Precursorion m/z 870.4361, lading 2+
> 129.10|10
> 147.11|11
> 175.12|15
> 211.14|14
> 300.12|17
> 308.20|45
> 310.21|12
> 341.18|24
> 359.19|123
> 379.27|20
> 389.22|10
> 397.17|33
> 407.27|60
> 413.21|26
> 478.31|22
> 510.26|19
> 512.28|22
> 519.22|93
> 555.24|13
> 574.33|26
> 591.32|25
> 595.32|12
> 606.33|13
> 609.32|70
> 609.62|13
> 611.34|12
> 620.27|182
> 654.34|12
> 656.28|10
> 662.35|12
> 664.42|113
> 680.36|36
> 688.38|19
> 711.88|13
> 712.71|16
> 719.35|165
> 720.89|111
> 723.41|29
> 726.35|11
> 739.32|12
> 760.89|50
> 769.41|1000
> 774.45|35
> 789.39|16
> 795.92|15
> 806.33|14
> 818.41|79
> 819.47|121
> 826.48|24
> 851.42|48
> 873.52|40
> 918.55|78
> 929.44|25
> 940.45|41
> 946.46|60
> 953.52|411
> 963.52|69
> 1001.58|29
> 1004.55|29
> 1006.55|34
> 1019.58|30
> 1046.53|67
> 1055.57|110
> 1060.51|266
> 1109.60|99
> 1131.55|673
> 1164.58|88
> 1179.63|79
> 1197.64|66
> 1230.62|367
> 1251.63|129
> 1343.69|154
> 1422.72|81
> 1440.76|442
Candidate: SDPPLVANQVVTC[+57.0215]PDK, probability 99%
Modifications: carbamidomethylation on C13
Molecular formula: C74H122N20O26S
Calculated mass: 1738.8560 Da
Precursor error: +1.0 ppm
Matched intensity: 64%
Bonds covered: 13 of 15
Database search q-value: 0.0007
Observed mass: 1738.858 Da
Specificity: one end was not made by the enzyme
Annotation: 129.10 y1-H2O; 147.11 y1; 211.14 int(PL); 300.12 b3; 308.20 int(PPL); 310.21 int(PLV); 341.18 y3-H2O; 359.19 y3; 397.17 b4; 407.27 int(PPLV); 413.21 int(VANQ); 510.26 b5; 519.22 y4; 591.32 b6-H2O; 609.32 b6; 620.27 y5; 662.35 b7-H2O; 680.36 b7; 711.88 y13-H2O++; 719.35 y6; 760.89 y14-NH3++; 769.41 y14++; 818.41 y7; 929.44 y8-NH3; 946.46 y8; 1060.51 y9; 1131.55 y10; 1230.62 y11; 1343.69 y12; 1440.76 y13

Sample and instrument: Species listed for the study: Homo sapiens and Toxoplasma gondii RH. The sample: strain: RH AP2XII-1 mAID / AP2XI-2 mAID; material: infected human foreskin fibroblast cells; genotype: AP2XII-1 and AP2XI-2 conditional double knockdown (auxin-inducible degron); treatment: indole-3-acetic acid (AP2 depletion); time: 48 h; medium: DMEM with 10% fetal bovine serum. Enzyme: trypsin. Instrument | Q Exactive HF.